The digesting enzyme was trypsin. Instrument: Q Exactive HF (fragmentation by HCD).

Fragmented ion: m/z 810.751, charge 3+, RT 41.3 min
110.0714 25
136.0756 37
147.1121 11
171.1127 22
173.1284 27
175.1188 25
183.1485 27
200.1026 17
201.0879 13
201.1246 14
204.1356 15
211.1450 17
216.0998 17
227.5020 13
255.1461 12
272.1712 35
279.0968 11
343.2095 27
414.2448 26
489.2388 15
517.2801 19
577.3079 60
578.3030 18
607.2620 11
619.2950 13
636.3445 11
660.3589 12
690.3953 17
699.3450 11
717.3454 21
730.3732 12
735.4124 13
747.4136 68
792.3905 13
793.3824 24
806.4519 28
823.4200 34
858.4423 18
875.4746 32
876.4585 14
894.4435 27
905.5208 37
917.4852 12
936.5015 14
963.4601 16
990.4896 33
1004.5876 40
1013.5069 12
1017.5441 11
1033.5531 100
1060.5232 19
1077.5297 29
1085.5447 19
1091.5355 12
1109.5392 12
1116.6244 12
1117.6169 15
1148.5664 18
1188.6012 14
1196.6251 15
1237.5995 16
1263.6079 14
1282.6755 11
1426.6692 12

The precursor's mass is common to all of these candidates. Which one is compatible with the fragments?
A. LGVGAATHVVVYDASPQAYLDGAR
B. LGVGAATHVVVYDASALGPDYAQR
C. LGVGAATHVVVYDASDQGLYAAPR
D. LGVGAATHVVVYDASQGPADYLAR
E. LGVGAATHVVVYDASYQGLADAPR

Candidate C. Looking at matched b and y ions, we get 11 for A, 11 for B, 18 for C, 11 for D and 13 for E.

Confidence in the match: 99%
Peaks accounted for: 175.1188 -> y_1, 272.1712 -> y_2, 343.2095 -> y_3, 414.2448 -> y_4, 577.3079 -> y_5, 690.3953 -> y_6, 747.4136 -> y_7, 875.4746 -> y_8, 990.4896 -> y_9, 1077.5297 -> y_10, 1148.5664 -> y_11, 1263.6079 -> y_12, 1426.6692 -> y_13, 171.1127 -> b_2, 806.4519 -> b_9, 905.5208 -> b_10, 1004.5876 -> b_11, 1282.6755 -> b_13, 255.1461 -> y_2-NH3, 858.4423 -> y_8-NH3, 279.0968 -> int(YD), 110.0714 -> imm H, 136.0756 -> imm Y
Another precursor seems to contribute: AQQIHSQTSQQYPLYDLDLGK (3+, m/z 811.74): 147.1121 -> y_1, 200.1026 -> b_2, 204.1356 -> y_2, 578.3030 -> b_5, 660.3589 -> y_6, 823.4200 -> y_7, 894.4435 -> b_8, 936.5015 -> y_8, 1033.5531 -> y_9, 1109.5392 -> b_10, 1196.6251 -> y_10